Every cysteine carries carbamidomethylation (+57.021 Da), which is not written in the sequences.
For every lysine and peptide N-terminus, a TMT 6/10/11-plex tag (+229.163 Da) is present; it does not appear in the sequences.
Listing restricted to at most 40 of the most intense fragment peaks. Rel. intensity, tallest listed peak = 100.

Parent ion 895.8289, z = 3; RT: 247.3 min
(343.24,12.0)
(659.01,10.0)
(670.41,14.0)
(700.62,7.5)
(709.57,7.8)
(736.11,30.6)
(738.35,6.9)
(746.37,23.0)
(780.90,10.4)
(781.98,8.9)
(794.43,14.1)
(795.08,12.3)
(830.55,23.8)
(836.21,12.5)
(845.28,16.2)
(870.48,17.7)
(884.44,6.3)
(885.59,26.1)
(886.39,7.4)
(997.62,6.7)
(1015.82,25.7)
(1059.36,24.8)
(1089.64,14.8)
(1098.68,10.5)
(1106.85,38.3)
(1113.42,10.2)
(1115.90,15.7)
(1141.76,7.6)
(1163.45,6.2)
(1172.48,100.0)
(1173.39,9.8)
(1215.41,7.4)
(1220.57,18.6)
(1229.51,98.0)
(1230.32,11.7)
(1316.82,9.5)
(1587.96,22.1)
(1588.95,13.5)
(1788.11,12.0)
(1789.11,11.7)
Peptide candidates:
1. GSLGGFGGAGVGGITAVTVNQSLLNPL 60%
Precursor neutral mass: 2684.465 Da
Fragment matches: y3 343.24, y9 997.62, y10 1098.68, b11 1089.64, b14 1316.82, b14 2+ 659.01, b15 2+ 709.57, b17 1587.96, b17 2+ 794.43, b18 2+ 845.28, b19 1788.11, b21 2+ 1015.82, b22 2+ 1059.36, b23 2+ 1115.90, b24 2+ 1172.48, b25 2+ 1229.51, b15-H2O 2+ 700.62, b16-H2O 2+ 736.11, b18-H2O 2+ 836.21, b19-H2O 2+ 885.59, b23-H2O 2+ 1106.85, b24-H2O 2+ 1163.45, b17 isotope 1588.95, b19 isotope 1789.11

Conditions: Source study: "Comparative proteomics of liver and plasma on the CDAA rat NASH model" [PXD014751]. Organism of origin: Rattus norvegicus. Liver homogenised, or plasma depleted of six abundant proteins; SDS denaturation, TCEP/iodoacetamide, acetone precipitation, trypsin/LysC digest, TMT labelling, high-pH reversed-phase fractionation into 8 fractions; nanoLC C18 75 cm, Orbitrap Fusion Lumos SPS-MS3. Sample conditions: strain: Han Wistar (RjHan:WI); time: 12 weeks on diet; diet: CDAA and CSAA animals mixed in one TMT plex. Proteolysis: trypsin. The fragmentation method was CID, and the measurements were made on Orbitrap Fusion Lumos. Fragment m/z values are accurate only to about 0.5.